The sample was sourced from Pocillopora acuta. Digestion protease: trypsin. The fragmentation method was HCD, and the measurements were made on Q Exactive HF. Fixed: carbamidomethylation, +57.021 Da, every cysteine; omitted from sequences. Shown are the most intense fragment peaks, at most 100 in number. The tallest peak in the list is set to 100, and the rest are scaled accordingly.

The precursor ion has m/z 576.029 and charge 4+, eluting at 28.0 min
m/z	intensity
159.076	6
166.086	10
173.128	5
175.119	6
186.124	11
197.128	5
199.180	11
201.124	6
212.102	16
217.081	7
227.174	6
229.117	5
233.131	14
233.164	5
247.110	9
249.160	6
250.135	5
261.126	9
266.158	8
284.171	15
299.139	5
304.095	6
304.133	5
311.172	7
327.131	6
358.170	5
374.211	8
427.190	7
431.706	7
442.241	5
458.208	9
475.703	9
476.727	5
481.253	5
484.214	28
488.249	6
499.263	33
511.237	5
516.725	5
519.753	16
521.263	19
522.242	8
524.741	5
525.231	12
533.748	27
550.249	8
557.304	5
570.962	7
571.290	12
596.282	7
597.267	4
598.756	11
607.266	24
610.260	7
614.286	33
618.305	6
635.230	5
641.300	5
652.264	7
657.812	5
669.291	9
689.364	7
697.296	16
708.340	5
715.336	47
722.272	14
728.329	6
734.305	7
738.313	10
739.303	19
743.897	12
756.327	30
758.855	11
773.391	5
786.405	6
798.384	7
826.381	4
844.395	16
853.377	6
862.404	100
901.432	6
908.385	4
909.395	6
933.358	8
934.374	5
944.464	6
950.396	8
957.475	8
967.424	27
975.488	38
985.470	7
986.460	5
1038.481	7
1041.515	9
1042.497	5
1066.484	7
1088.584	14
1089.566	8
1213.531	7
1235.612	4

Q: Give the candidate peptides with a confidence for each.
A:
  NGDRPESPNVM[+15.9949]IIFTDGGTHK (99%)

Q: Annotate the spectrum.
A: 159.076 -> int(GT), 199.180 -> int(II-CO), 212.102 -> int(PN), 217.081 -> int(ES), 227.174 -> int(II), 233.131 -> int(M[+15.9949]I-CO), 247.110 -> int(VM[+15.9949]), 250.135 -> y(5)++, 261.126 -> int(M[+15.9949]I), 284.171 -> y(2), 299.139 -> y(6)-NH3++, 311.172 -> int(PNV), 358.170 -> y(7)++, 374.211 -> int(M[+15.9949]II), 427.190 -> b(8)++, 431.706 -> y(8)++, 442.241 -> y(4), 458.208 -> int(PNVM[+15.9949]), 475.703 -> b(9)-NH3++, 481.253 -> y(5)-H2O, 484.214 -> b(9)++, 488.249 -> y(9)++, 499.263 -> y(5), 522.242 -> b(5)-H2O, 524.741 -> b(10)-H2O++, 525.231 -> b(10)-NH3++, 533.748 -> b(10)++, 571.290 -> int(PNVM[+15.9949]I), 596.282 -> y(6)-H2O, 597.267 -> y(6)-NH3, 598.756 -> b(11)-NH3++, 607.266 -> b(11)++, 614.286 -> y(6), 618.305 -> y(11)++, 641.300 -> a(6), 652.264 -> b(6)-NH3, 669.291 -> b(6), 715.336 -> y(7), 728.329 -> a(7), 738.313 -> b(7)-H2O, 739.303 -> b(7)-NH3, 756.327 -> b(7), 773.391 -> y(14)++, 844.395 -> b(15)++, 853.377 -> b(8), 862.404 -> y(8), 950.396 -> b(9)-NH3, 957.475 -> y(9)-H2O, 967.424 -> b(9), 975.488 -> y(9), 1066.484 -> b(10), 1088.584 -> y(10), 1213.531 -> b(11), 1235.612 -> y(11)

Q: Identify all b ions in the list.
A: b6, b7, b8, b9, b10, b11 and b15.